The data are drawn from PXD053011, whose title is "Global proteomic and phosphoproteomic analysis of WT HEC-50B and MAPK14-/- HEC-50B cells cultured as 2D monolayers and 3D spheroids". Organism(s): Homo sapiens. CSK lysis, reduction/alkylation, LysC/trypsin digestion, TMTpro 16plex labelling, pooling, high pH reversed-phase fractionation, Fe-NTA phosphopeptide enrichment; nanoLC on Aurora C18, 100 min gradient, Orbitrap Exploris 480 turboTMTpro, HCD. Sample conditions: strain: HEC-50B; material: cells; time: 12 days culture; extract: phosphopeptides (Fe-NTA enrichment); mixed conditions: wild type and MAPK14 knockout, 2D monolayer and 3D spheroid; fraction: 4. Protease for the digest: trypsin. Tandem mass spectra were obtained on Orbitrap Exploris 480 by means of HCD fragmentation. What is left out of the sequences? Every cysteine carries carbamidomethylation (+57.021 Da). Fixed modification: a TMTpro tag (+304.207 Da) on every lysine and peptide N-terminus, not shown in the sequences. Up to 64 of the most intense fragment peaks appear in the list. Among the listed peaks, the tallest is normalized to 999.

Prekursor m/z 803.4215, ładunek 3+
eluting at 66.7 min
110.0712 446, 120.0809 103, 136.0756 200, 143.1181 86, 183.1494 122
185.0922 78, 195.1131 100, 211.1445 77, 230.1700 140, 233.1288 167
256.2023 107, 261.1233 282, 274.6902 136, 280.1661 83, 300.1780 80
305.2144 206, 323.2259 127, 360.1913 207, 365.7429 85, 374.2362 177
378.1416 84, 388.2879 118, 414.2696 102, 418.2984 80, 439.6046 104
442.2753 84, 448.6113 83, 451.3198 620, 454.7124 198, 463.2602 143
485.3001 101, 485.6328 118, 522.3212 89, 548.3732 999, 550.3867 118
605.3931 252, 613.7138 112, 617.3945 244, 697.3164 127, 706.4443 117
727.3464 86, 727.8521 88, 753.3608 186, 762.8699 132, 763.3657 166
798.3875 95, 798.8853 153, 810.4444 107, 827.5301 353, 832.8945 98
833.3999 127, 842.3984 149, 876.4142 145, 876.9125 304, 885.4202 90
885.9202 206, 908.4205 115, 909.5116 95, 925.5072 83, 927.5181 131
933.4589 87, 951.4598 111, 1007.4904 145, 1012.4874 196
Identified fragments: y2 548.3732; y1 451.3198; y5-H3PO4 827.5301; y3-H3PO4 617.3945; int(VPY) 360.1913; intact tag 305.2144; imm Y 136.0756; b6-H2O 1007.4904; y5(2+) 463.2602; y2(2+) 274.6902; b6-H3PO4 927.5181; b5-H2O 908.4205; y4-H2O 810.4444; y5-H3PO4(2+) 414.2696; y4-H3PO4(2+) 365.7429; int(PLS(+79.97)) 378.1416; y5 925.5072
Potential peptides:
1) S(+79.97)PQQTVPYVVPLS(+79.97)PK | 0.99
PTMs: phosphorylation on S1 and phosphorylation on S13
Monoisotopic mass: 2407.2451 Da
Mass error: -1.0 ppm
Intensity explained: 38%
Bonds covered: 3 of 14
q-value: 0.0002
Protein match: Sex comb on midleg-like protein 2 (SCML2, Q9UQR0)
Position in protein: 499-513
Species: Homo sapiens
Neutral mass: 2407.243 Da